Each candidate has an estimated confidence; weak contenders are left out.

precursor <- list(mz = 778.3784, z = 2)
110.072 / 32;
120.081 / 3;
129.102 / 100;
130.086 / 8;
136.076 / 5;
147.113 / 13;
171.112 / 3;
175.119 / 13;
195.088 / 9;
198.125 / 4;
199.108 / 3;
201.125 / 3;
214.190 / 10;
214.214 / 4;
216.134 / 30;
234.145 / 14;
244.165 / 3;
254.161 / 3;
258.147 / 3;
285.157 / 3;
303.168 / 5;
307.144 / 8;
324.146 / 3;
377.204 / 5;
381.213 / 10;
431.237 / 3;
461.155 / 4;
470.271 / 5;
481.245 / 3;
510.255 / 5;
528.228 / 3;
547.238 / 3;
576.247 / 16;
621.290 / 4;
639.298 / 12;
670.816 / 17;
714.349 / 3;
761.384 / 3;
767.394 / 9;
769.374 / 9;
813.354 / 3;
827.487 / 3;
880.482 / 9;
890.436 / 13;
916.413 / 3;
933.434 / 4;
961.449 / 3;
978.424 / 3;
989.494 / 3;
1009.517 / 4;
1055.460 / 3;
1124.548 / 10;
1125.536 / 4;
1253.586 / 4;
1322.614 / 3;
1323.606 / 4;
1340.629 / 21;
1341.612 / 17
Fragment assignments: imm F (120.08) | y1-H2O (129.10) | y1-NH3 (130.09) | y1 (147.11) | b2-H2O (198.13) | b2-NH3 (199.11) | b2 (216.13) | y2 (234.15) | internal KE (258.15) | b3-H2O (285.16) | b3 (303.17) | y3 (381.21) | internal SEDE (461.16) | y4 (510.26) | b5 (547.24) | y5-H2O (621.29) | y5 (639.30) | y11 2+ (670.82) | y6 (767.39) | parent-H2O 2+ (769.37) | y7 (880.48) | y8 (1009.52) | y9 (1124.55) | y10 (1253.59) | b11 (1322.61) | y11-NH3 (1323.61) | y11 (1340.63)
Rank 1: SKSEDEIKEEFSK (almost certain, 99%)
Calculated monoisotopic mass: 1554.7413 Da
Error: +0.6 ppm
Intensity explained: 62%
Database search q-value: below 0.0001
Protein: RRM domain-containing protein (DPMN_042834, A0A9D4HZ43)
Position in protein: 250-262
Observed mass: 1554.742 Da
Order taken from the database: S1-K2

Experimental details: The sample was sourced from Dreissena polymorpha. The digesting enzyme was trypsin. The mass spectrometer was Q Exactive.